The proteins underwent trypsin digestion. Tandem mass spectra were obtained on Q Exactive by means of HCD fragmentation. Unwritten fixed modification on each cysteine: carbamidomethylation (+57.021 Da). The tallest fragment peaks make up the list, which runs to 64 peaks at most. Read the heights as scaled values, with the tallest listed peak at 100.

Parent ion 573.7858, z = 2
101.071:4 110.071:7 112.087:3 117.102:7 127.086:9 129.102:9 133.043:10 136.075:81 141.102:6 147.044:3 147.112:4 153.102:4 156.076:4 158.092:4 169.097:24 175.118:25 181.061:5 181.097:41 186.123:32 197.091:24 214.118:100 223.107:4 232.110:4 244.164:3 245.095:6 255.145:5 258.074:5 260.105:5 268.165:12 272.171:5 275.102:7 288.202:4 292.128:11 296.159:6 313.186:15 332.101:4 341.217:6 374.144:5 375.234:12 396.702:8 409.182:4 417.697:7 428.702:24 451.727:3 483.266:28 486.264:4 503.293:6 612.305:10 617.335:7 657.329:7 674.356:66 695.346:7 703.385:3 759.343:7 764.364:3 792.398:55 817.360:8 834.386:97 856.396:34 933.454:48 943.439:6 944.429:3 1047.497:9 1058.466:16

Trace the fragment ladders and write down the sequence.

The precursor at m/z 573.7858 with charge 2+ has a neutral mass of 1145.557 Da.

y ladder, read from the C-terminal end, beginning with water plus a proton (19.018):
y1 175.118: +156.100 = R
y2 288.202: +113.084 = L/I
y3 375.234: +87.032 = S
y4 503.293: +128.059 = Q
y5 617.335: +114.042 = N
y6 674.356: +57.021 = G
y7 834.386: +160.030 = C(+57.02)
y8 933.454: +99.068 = V
y9 1047.497: +114.043 = N
Remainder from the last y ion to MH+: 99.07 = V

b series, N-terminal end first, starting from the mass of a proton (1.007):
b2 214.118: +213.111 = possibly G + R, or N + V
b3 313.186: +99.068 = V

This spectrum was matched to VNVCGNQSIR, which has a computed mass of 1145.561 Da. Note that the steps do not separate L from I.

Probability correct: 99%
Peak assignments: b2 at 214.118, y7 at 834.386, y6 at 674.356, y8 at 933.454, a2 at 186.123, y1 at 175.118, b2-NH3 at 197.091, b3 at 313.186, y3 at 375.234, Imm-C(cam) at 133.043, y9 at 1047.497, y7-NH3 at 817.360, y5 at 617.335, y7++ at 417.697, y6-NH3 at 657.329, y4 at 503.293, b3-NH3 at 296.159, VC internal at 260.105, y1-NH3 at 158.092, y2 at 288.202, Imm-Q at 101.071, VC-CO internal at 232.110, CGN internal at 332.101, y7-NH3++ at 409.182, y4-NH3 at 486.264, Imm-R-NH3 at 112.087